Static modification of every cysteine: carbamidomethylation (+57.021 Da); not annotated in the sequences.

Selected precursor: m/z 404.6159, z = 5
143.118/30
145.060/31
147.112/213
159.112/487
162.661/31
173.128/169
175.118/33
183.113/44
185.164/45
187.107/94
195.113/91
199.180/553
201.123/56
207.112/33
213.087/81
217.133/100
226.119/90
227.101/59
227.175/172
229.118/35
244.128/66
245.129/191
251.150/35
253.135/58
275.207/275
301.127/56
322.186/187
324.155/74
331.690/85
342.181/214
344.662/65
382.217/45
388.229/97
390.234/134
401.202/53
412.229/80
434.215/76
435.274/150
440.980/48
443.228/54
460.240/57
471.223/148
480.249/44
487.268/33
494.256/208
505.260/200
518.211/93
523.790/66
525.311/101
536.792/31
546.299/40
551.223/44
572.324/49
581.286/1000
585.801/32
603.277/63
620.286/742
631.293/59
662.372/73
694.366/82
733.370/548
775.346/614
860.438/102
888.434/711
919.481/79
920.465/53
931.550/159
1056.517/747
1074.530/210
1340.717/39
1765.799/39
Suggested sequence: LSGLGHAHDLVSVIDDDKK (prob. 99%)
Modified residues: none
Calculated mass: 2018.0433 Da
Precursor mass error: -0.1 ppm
Matched intensity: 34%
Stretches of unproven order: L1-S2, G3-D9, L10-V11, S12-V13
Fragment matches: {"147.11": "y1", "173.13": "a2", "183.11": "b2-H2O", "187.11": "y3-NH3²⁺", "201.12": "b2", "244.13": "y4-H2O²⁺", "245.13": "y6³⁺", "253.14": "y4²⁺", "275.21": "y2", "390.23": "y3", "460.24": "y8²⁺", "505.26": "y4", "620.29": "y5", "733.37": "y6", "860.44": "a9", "888.43": "b9", "919.48": "y8"}

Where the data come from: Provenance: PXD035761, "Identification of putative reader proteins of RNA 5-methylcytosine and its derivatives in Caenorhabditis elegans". Sample organism: Caenorhabditis elegans. Sample conditions: material: whole worm lysate, RNA bait pulldown; time: gravid adult; medium: NGM plates with E. coli HB101. The digest was prepared with trypsin. Measured on Q Exactive. Processing: isotope clusters collapsed and converted to charge 1; other peaks left as measured.